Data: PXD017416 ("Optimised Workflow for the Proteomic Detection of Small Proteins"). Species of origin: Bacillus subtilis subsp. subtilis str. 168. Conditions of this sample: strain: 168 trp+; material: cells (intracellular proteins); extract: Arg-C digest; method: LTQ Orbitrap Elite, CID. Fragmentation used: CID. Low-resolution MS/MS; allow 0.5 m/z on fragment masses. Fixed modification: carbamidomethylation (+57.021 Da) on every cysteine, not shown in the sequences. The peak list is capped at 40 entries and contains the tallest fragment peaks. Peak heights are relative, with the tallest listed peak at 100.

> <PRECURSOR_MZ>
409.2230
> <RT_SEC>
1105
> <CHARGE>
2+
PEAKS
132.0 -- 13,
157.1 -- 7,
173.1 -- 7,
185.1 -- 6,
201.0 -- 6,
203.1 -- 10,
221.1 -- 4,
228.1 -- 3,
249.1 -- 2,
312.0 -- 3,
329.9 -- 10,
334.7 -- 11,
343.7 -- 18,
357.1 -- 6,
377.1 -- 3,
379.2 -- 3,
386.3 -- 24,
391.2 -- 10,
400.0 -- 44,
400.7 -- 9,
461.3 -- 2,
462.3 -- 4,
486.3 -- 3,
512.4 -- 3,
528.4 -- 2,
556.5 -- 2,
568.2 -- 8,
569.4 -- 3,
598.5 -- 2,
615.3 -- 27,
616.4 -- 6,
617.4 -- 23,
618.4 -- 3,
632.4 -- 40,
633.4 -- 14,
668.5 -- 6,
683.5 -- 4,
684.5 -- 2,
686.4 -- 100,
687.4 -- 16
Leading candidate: SLREEAL, probability 98%
Modified residues: none; Formula: C34H60N10O13; Theoretical neutral mass: 816.4341 Da; Share of listed intensity explained: 62%; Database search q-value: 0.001; Protein: Bifunctional malic/malolactic enzyme (ytsJ, O34962); Protein positions: 2-8; Precursor neutral mass: 816.431 Da; Peptide ends: one end was not made by the enzyme
Explained peaks:
m/z 132.0: y1
m/z 173.1: a2
m/z 185.1: y2-H2O
m/z 201.0: b2
m/z 203.1: y2
m/z 343.7: b6++
m/z 357.1: b3
m/z 400.0: parent-H2O++
m/z 486.3: b4
m/z 615.3: b5
m/z 616.4: b5 M+1
m/z 617.4: y5
m/z 618.4: y5 M+1
m/z 686.4: b6
m/z 687.4: b6 M+1